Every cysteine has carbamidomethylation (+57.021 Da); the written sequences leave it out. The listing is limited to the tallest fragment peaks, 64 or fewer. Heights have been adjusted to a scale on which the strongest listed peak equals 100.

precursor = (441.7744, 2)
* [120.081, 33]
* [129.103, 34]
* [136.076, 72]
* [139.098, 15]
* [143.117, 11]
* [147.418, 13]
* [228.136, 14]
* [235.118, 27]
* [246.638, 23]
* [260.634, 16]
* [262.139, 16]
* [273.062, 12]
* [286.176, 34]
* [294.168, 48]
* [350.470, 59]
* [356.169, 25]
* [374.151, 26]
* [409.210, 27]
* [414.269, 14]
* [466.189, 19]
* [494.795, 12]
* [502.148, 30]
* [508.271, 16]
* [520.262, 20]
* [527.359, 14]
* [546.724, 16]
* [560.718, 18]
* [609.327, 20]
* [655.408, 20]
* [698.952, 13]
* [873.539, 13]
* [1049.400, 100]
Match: LNQLKPGL, probability 0.80
Neutral mass: 881.534 Da
Explained peaks:
b2	228.14
y3	286.18
y4	414.27
y5	527.36
y6	655.41

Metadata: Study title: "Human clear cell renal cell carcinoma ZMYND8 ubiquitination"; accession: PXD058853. The sample material stems from Homo sapiens. Recorded for this sample: strain: HEK293T; material: cell lysate immunoprecipitate; genotype: overexpression of tagged ZMYND8, ubiquitin and SPOP. Digestion of the proteins employed trypsin. Spectra were acquired on LTQ Orbitrap Elite. Fragment peaks have been charge-reduced to 1+ wherever their charge could be determined.